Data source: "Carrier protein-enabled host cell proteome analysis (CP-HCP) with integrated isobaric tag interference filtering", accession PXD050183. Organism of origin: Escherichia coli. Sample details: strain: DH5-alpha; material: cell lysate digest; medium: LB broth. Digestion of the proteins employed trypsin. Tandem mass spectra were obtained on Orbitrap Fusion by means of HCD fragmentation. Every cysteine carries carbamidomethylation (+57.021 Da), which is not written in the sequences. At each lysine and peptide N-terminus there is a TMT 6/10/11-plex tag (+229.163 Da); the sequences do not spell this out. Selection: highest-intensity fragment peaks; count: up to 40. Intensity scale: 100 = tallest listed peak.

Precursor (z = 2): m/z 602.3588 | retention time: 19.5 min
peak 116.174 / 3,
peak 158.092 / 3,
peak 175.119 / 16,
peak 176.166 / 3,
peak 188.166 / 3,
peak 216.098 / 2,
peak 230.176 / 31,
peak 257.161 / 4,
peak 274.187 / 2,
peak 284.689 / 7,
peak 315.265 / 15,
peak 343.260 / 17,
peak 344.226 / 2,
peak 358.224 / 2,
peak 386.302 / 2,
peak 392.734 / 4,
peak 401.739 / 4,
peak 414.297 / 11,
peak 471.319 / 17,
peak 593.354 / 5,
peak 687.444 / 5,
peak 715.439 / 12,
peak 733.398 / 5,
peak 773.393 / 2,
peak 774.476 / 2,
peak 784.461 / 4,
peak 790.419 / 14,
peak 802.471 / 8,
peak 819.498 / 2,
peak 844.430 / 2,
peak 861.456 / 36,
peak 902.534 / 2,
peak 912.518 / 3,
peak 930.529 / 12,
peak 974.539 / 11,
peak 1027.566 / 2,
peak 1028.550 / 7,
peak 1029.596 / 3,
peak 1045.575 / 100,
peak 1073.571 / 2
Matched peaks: y1-NH3 at 158.092 | y1 at 175.119 | internal SQ at 216.098 | y2-NH3 at 257.161 | y2 at 274.187 | a1 at 315.265 | b1 at 343.260 | a2 at 386.302 | b2 at 414.297 | b3 at 471.319 | precursor-H2O^2+ at 593.354 | a5 at 687.444 | b5 at 715.439 | y6 at 733.398 | y7-NH3 at 773.393 | a6 at 774.476 | b6-H2O at 784.461 | y7 at 790.419 | b6 at 802.471 | y8-NH3 at 844.430 | y8 at 861.456 | a7 at 902.534 | b7-H2O at 912.518 | b7 at 930.529 | b8 at 1029.596
Candidate: IAGPFSQVR, 99%
Theoretical neutral mass: 1202.6974 Da; Mass error: +4.6 ppm; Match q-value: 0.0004; Taxon: Escherichia coli; Precursor neutral mass: 1202.703 Da; Cleavage: one end was not made by the enzyme; Order not fixed by the main ion series: P4-F5